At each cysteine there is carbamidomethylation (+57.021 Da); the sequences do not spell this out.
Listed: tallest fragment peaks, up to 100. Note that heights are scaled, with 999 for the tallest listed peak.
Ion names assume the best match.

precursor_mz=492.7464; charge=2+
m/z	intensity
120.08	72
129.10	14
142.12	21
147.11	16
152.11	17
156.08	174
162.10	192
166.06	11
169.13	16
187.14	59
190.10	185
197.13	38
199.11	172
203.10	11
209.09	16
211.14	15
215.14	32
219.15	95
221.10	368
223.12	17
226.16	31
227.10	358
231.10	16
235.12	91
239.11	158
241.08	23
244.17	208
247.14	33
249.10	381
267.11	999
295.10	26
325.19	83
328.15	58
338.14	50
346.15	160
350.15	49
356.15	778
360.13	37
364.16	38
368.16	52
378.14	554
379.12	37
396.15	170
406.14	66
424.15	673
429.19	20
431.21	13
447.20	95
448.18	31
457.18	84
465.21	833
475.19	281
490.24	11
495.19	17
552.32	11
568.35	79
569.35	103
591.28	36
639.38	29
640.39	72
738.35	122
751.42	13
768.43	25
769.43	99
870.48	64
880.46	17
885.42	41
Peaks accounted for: y1 at 147.11; y2 at 244.17; y4 at 490.24; y5 at 591.28; y6 at 738.35; y7 at 885.42; b2 at 247.14; y1-H2O at 129.10; y2-H2O at 226.16; a2 at 219.15; immonium F at 120.08
Possible sequences:
#1 VFFTMDPK	0.90
Mods: none
Chemical formula: C47H69N9O12S
Theoretical neutral mass: 983.4786 Da
Precursor error: -0.4 ppm
Share of listed intensity explained: 8%
Bond coverage: 6 of 7
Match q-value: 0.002
Precursor neutral mass: 983.478 Da
Order not fixed by the main ion series: M5-D6

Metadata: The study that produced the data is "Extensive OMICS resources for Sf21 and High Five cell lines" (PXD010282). Species in the dataset: Spodoptera frugiperda and Trichoplusia ni. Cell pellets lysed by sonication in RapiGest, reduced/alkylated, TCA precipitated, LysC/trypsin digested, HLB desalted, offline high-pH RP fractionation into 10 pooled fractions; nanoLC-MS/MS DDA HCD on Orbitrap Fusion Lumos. Recorded for this sample: strain: High Five; material: cells; extract: tryptic peptides, high pH reversed-phase prefractionated; method: MaxQuant Andromeda peak list, HCD FTMS. Digestion of the proteins employed trypsin. Fragment m/z values are singly charged equivalents where a charge could be assigned, and as recorded otherwise.